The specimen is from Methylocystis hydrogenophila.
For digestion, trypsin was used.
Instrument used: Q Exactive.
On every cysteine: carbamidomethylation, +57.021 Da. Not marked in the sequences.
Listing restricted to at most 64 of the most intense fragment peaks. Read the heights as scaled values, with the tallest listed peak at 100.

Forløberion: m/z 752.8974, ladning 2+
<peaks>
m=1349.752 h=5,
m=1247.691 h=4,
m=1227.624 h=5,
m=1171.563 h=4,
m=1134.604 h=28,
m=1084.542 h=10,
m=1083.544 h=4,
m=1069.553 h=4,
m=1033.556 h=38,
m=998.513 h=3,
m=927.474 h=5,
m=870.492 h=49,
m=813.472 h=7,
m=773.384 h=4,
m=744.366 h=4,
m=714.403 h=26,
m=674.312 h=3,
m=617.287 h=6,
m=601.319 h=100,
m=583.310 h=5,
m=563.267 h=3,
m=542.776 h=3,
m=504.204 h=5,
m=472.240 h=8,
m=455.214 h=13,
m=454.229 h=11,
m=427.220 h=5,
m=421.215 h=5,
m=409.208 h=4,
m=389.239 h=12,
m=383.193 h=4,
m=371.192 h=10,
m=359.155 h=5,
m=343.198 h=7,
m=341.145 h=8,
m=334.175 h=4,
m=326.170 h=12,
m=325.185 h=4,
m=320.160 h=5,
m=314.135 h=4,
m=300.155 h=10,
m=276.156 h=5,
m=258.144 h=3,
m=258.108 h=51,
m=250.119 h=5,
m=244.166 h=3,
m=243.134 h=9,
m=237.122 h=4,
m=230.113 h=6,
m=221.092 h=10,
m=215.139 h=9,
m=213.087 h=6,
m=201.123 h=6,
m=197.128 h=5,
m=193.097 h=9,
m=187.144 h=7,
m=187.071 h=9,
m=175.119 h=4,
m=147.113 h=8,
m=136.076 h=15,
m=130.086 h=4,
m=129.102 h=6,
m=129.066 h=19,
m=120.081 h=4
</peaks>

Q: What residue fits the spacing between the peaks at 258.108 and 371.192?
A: The peaks are 113.084 apart, matching leucine or isoleucine (L/I) with residue mass 113.084.

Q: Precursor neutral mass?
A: 1503.780 Da; that is (m/z − 1.00728) times 2.

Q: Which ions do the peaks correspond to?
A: y1 +K = 147.113; y2 +E = 276.156; y3 +L = 389.239; y5 +PD = 601.319; y6 +I = 714.403; y7 +V = 813.472; y8 +G = 870.492; y9 +Y = 1033.556; y10 +T = 1134.604; y11 +L = 1247.691; b2 +AG = 129.066; b3 +E = 258.108; b4 +L = 371.192; b5 +T = 472.240; y1-18 = 129.102; y1-17 = 130.086; y2-18 = 258.144; y5-18 = 583.310; b5-18 = 454.229; b6-18 = 617.287; b7-18 = 674.312; b8-18 = 773.384; a3 = 230.113; a4 = 343.198; internal GE = 187.071; internal LT-28 = 187.144; internal YG-28 = 193.097; internal LT-18 = 197.128; internal PD = 213.087; internal LT = 215.139; internal YG = 221.092; internal EL = 243.134; internal GEL = 300.155; internal YGV = 320.160; internal IPD = 326.170; internal PDLE = 455.214; imm. Y = 136.076

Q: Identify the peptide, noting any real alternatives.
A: AGELTYGVIPDLEK
Conf.: 99%

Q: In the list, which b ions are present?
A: b2, b3, b4 and b5.

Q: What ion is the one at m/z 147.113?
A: The peak at m/z 147.113 is the ion y1, which here means the last residue (K), charge 1+.